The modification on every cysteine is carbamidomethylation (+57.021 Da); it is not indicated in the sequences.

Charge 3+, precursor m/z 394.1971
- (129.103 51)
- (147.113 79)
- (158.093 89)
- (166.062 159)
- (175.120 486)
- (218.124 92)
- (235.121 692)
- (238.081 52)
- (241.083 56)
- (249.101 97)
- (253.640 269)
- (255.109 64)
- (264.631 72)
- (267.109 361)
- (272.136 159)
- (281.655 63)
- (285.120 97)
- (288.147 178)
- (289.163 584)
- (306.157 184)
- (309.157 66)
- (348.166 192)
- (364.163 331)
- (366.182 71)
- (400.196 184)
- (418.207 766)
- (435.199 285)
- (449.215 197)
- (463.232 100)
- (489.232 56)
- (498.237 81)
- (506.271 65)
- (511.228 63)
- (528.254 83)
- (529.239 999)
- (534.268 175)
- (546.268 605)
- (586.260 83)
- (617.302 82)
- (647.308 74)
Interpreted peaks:
m/z 175.12: y1 +R
m/z 289.16: y2 +N
m/z 418.21: y3 +E
m/z 546.27: y4 +Q
m/z 647.31: y5 +T
m/z 306.16: b3 +APH
m/z 435.20: b4 +E
m/z 534.27: b5 +V
m/z 158.09: y1-17
m/z 272.14: y2-17
m/z 400.20: y3-18
m/z 528.25: y4-18
m/z 529.24: y4-17
m/z 264.63: y4-18(2+)
m/z 498.24: y8-17(2+)
m/z 288.15: b3-18
m/z 617.30: b6-18
m/z 309.16: b6-18(2+)
m/z 506.27: a5
m/z 235.12: int PH
m/z 249.10: int HE-18
m/z 267.11: int HE
m/z 364.16: int PHE
m/z 463.23: int PHEV
Candidate: APHEVTQENR, 99%
Modified residues: none
Monoisotopic mass: 1179.5632 Da
Precursor error: +5.3 ppm
Share of listed intensity explained: 81%
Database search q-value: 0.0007
Measured neutral mass: 1179.569 Da

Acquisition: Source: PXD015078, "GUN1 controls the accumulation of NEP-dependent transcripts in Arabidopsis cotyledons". Sample: Arabidopsis thaliana. Sample conditions: strain: Col-0; genotype: wild type; material: seedlings (cotyledons); treatment: lincomycin; time: 6 days after sowing; extract: soluble protein fraction. Enzyme used for proteolysis: trypsin. MS instrument: Q Exactive.